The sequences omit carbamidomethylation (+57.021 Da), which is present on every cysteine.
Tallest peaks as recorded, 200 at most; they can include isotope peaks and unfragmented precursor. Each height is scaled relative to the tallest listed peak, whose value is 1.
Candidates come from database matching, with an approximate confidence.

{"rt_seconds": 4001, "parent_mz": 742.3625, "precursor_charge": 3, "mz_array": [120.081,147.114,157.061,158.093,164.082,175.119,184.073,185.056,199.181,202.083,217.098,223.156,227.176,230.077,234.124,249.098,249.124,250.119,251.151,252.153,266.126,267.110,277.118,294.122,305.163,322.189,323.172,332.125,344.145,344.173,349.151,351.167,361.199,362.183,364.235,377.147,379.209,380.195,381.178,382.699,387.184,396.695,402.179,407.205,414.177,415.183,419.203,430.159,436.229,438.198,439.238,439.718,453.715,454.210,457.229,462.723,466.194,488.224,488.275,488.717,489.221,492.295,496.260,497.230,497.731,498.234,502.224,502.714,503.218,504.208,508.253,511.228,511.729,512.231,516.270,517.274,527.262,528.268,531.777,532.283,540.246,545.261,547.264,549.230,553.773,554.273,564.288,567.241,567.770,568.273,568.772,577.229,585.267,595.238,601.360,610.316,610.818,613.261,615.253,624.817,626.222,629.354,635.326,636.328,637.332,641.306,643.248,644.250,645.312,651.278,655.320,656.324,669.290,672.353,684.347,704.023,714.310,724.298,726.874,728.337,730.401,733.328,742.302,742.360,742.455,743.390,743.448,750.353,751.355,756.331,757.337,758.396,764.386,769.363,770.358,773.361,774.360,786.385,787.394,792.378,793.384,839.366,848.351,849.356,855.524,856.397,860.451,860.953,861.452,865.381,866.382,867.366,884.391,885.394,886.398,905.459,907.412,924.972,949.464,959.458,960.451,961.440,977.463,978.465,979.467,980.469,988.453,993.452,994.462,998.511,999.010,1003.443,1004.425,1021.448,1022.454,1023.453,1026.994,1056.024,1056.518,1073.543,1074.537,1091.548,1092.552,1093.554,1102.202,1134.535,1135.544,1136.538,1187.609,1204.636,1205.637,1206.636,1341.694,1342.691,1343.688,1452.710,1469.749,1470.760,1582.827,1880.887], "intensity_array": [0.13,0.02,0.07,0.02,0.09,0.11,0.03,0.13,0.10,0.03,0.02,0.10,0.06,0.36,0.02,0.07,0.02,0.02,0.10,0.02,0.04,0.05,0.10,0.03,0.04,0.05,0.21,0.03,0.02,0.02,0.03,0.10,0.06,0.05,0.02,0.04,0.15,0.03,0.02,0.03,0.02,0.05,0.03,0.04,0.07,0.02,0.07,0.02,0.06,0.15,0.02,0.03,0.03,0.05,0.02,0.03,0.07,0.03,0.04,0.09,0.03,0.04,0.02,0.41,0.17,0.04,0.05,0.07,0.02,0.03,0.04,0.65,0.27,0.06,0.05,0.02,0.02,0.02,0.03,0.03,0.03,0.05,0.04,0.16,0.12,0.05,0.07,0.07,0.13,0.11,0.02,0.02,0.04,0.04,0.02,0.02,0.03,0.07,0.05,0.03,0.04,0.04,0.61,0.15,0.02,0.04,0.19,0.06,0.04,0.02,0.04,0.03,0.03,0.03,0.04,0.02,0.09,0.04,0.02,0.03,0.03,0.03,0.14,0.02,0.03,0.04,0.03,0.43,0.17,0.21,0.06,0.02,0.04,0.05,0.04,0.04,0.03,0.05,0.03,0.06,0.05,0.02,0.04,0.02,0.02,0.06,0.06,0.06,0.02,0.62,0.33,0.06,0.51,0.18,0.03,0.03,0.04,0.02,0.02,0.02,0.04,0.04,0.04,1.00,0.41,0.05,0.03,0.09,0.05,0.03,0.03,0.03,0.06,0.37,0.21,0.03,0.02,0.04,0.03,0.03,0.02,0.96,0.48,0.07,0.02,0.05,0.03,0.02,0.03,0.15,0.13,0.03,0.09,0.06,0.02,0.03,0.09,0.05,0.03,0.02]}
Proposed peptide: NN[+0.9840]FEHIQHIIIDDAQNFR
Posterior probability: 90%
Runners-up: N[+0.9840]NFEHIQHIIIDDAQNFR - 10%
These differ only in where the modification sits.
Mods: deamidation on N2
Calculated monoisotopic mass: 2224.0661 Da
Intensity explained: 73%
Cleavages seen: 17 of 17
Species: Homo sapiens
Order taken from the database: none
Peak identities (best match): 120.081 -> F immonium, 158.093 -> y1-NH3, 175.119 -> y1, 199.181 -> int(II-CO), 202.083 -> a2, 223.156 -> int(HI-CO), 227.176 -> int(II), 230.077 -> b2, 249.098 -> int(EH-H2O), 249.124 -> int(FE-CO), 251.151 -> int(HI), 252.153 -> int(HI) 13C, 266.126 -> int(QH), 267.110 -> int(EH), 277.118 -> int(FE), 305.163 -> y2-NH3, 322.189 -> y2, 344.145 -> int(IDD), 349.151 -> a3, 362.183 -> int(EHI-H2O), 364.235 -> int(HII), 377.147 -> b3, 379.209 -> int(HIQ), 380.195 -> int(EHI), 414.177 -> int(FEH), 415.183 -> int(IDDA), 419.203 -> y3-NH3, 430.159 -> int(DDAQ), 436.229 -> y3, 457.229 -> int(IIDD), 492.295 -> int(IQHI), 502.224 -> b8-H2O(2+), 502.714 -> b8-NH3(2+), 503.218 -> b8-NH3(2+) 13C, 508.253 -> int(EHIQ), 511.228 -> b8(2+), 511.729 -> b8(2+) 13C, 512.231 -> b8(2+) 13C2, 516.270 -> int(HIQH), 517.274 -> int(HIQH) 13C, 527.262 -> int(FEHI), 547.264 -> y4-NH3, 564.288 -> y4, 567.770 -> b9(2+), 568.273 -> b9(2+) 13C, 568.772 -> b9(2+) 13C2, 615.253 -> a5, 626.222 -> b5-NH3, 635.326 -> y5, 636.328 -> y5 13C, 637.332 -> y5 13C2, 643.248 -> b5, 644.250 -> b5 13C, 728.337 -> a6, 733.328 -> y6-NH3, 742.360 -> parent(3+), 750.353 -> y6, 751.355 -> y6 13C, 756.331 -> b6, 757.337 -> b6 13C, 848.351 -> y7-NH3, 849.356 -> y7-NH3 13C, 856.397 -> a7, 860.451 -> y14(2+), 860.953 -> y14(2+) 13C, 861.452 -> y14(2+) 13C2, 865.381 -> y7, 866.382 -> y7 13C, 867.366 -> b7-NH3, 884.391 -> b7, 885.394 -> b7 13C, 886.398 -> b7 13C2, 924.972 -> y15(2+), 960.451 -> y8-H2O, 961.440 -> y8-NH3, 978.465 -> y8, 979.467 -> y8 13C, 980.469 -> y8 13C2, 993.452 -> a8, 994.462 -> a8 13C, 998.511 -> y16(2+), 999.010 -> y16(2+) 13C, 1003.443 -> b8-H2O, 1004.425 -> b8-NH3, 1021.448 -> b8, 1022.454 -> b8 13C, 1023.453 -> b8 13C2, 1056.024 -> y17(2+), 1056.518 -> y17(2+) 13C, 1073.543 -> y9-H2O, 1091.548 -> y9, 1092.552 -> y9 13C, 1093.554 -> y9 13C2, 1134.535 -> b9, 1135.544 -> b9 13C, 1136.538 -> b9 13C2, 1187.609 -> y10-NH3, 1204.636 -> y10, 1205.637 -> y10 13C, 1206.636 -> y10 13C2, 1341.694 -> y11, 1342.691 -> y11 13C, 1343.688 -> y11 13C2, 1469.749 -> y12, 1470.760 -> y12 13C, 1582.827 -> y13

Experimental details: The sample material stems from Homo sapiens. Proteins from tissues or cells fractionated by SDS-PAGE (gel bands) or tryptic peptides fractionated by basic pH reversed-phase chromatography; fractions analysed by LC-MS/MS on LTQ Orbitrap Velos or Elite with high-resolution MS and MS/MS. Recorded for this sample: clinical group: histologically normal; time: adult; material: CD4+ T cells; extract: basic reversed-phase peptide fractionation; method: basic reversed-phase fractionation, LTQ Orbitrap Elite; fraction: 07. Enzyme: trypsin. Fragmented by HCD.